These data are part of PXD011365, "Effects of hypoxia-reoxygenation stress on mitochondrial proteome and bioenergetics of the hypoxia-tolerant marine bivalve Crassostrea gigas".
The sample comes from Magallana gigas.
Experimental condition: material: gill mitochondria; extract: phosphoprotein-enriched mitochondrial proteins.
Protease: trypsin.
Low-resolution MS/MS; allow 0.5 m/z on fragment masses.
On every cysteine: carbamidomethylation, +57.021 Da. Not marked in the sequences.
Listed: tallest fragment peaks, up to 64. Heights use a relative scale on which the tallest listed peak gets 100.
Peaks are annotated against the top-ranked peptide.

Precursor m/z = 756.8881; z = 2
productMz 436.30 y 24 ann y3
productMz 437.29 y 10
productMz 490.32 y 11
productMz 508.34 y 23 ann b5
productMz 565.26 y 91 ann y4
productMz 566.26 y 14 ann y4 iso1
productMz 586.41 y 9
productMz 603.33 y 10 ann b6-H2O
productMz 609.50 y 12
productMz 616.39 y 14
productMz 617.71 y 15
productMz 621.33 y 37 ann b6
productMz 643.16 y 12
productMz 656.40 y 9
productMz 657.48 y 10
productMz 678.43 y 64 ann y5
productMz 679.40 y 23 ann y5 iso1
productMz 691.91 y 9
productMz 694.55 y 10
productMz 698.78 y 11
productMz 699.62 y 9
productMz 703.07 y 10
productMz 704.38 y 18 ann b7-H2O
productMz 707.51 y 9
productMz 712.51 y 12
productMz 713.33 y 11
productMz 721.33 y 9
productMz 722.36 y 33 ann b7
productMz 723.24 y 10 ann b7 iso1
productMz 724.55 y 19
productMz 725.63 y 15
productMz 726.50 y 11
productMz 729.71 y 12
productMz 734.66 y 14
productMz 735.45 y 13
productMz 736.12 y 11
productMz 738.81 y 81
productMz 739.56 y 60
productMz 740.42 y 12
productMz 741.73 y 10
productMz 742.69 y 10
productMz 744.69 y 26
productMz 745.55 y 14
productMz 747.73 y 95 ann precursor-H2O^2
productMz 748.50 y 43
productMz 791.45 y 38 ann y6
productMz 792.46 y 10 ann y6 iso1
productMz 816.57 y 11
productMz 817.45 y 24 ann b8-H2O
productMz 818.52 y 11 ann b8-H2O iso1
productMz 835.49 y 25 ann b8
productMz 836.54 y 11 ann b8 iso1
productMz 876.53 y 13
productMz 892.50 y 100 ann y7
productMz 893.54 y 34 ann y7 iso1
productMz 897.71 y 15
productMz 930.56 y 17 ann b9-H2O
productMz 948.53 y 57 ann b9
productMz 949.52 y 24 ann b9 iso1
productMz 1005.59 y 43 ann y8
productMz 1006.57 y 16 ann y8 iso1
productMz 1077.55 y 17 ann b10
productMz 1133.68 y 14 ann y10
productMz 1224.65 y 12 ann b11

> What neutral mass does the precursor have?
From (m/z − 1.00728) × 2 we get 1511.762 Da.

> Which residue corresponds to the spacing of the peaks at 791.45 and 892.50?
Difference 101.05, in line with threonine (T) (residue mass 101.05).

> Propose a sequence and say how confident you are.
{"DYTGAITLLEFNR": "secure, 99%"}

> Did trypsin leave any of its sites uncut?
Zero missed sites.

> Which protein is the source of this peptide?
Tetratricopeptide repeat protein 26 (CGI_10018228, K1QQF9), residues 2136 to 2148 (other genes whose proteins hold it: 1).

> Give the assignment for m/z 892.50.
Peak m/z 892.50 -> y7: the last 7 residues (TLLEFNR), charge 1+.

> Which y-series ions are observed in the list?
y3, y4, y5, y6, y7, y8 and y10.